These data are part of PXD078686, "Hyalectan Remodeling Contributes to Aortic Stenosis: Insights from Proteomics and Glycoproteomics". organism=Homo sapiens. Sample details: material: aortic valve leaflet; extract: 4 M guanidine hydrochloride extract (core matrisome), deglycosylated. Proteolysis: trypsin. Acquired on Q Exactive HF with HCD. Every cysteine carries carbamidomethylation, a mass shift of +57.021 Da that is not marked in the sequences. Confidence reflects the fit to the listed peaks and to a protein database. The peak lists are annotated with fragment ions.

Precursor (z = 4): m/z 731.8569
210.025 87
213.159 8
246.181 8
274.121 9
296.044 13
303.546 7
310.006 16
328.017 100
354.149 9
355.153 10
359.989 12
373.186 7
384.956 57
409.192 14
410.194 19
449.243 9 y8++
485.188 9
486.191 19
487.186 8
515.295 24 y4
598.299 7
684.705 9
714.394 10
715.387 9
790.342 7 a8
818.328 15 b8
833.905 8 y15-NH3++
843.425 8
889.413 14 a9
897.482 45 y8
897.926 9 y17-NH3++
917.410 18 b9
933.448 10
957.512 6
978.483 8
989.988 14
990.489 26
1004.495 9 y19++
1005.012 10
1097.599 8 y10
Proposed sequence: DAQGQPQAVPVAGDENEVTVPGLDPDRK with a sodium ion in place of a proton (+21.982 Da); the site is not settled (tentative)
Neutral mass: 2923.398 Da